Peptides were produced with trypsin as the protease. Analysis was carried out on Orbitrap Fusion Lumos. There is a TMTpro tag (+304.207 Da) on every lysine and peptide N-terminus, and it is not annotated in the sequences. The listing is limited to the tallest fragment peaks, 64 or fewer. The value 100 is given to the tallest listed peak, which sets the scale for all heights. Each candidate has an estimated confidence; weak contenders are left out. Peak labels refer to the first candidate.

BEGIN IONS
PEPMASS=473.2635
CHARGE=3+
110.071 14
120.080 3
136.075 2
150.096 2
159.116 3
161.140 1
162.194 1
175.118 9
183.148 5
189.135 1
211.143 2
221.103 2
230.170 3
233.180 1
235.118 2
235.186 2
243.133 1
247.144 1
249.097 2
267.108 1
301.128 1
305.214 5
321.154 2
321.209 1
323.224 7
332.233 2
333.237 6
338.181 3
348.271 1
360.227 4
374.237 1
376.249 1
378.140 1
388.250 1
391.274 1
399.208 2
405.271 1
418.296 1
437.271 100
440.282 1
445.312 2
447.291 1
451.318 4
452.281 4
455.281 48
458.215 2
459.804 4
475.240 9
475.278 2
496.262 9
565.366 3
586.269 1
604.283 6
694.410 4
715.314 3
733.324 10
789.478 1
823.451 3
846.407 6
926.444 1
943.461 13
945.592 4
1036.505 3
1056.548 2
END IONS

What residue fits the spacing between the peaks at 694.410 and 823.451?
The spacing of 129.041 matches glutamate (E), whose residue mass is 129.043.

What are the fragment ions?
175.118 -> y1 +R, 399.208 -> y3 +HS, 496.262 -> y4 +P, 452.281 -> b1 +F, 565.366 -> b2 +L, 694.410 -> b3 +E, 823.451 -> b4 +E, 475.240 -> y8-NH3++, 110.071 -> immonium H, 120.080 -> immonium F, 305.214 -> intact tag

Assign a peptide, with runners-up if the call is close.
* FLEEVPHSR, high

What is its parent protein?
Ribitol-5-phosphate transferase FKTN (Fktn, Q8R507), residues 238 to 246.